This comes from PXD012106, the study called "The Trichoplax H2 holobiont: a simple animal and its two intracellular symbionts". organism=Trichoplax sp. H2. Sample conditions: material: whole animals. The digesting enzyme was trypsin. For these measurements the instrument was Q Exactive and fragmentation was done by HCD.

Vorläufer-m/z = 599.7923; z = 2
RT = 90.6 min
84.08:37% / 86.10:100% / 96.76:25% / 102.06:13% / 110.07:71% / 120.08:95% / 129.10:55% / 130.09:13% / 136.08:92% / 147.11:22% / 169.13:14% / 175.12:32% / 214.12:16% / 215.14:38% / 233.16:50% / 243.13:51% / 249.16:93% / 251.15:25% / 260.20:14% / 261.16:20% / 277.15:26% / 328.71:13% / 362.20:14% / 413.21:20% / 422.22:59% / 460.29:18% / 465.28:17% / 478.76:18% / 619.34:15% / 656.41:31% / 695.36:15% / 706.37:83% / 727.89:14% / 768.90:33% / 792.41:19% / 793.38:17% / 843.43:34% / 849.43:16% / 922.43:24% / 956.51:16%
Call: YLEC[+57.0215]SALSQK
Posterior probability: 0.90
Matched intensity: 37%
Bonds covered: 4 of 9
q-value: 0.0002
Protein match: Rac1 protein (TRIADDRAFT_49573, B3RJ81)
Location: 154-163
Order taken from the database: Y1-L2, C4-L7, S8-Q9
What each peak is: 147.11 (y1+), 362.20 (y3+), 793.38 (y7+), 922.43 (y8+), 277.15 (b2+), 129.10 (y1-H2O+), 130.09 (y1-NH3+), 249.16 (a2+), 84.08 (immonium K-NH3), 86.10 (immonium L/I), 102.06 (immonium E), 136.08 (immonium Y)